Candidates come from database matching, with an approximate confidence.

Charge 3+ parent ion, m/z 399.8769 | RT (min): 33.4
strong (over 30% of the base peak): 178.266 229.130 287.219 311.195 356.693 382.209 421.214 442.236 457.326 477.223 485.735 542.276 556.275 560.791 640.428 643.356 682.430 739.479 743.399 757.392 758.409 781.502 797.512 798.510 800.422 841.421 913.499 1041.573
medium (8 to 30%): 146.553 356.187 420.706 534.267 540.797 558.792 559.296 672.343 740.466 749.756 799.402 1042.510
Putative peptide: HRMNREEIL
Conf.: 99%
Modifications: none
Theoretical neutral mass: 1196.6084 Da
Bond coverage: 7 of 8
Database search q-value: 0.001
Source protein: Geranylgeranyl transferase type-2 subunit beta (RABGGTB, P53611)
Protein's organism: Homo sapiens
Measured neutral mass: 1196.609 Da
Order not fixed by the main ion series: H1-R2
Ion assignments:
643.356 z(5)+
757.392 z(6)+
477.223 b(7)++
311.195 c(2)+
442.236 c(3)+
556.275 c(4)+
356.693 c(5)++
841.421 c(6)+
421.214 c(6)++
485.735 c(7)++
542.276 c(8)++
758.409 z(6)+H+

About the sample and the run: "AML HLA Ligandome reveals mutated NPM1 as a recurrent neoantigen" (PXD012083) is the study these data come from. Species of origin: Homo sapiens. Conditions of this sample: clinical group: acute myeloid leukemia; extract: HLA-bound peptides (immunoprecipitation). Undigested sample; no protease applied. These are EThcD spectra.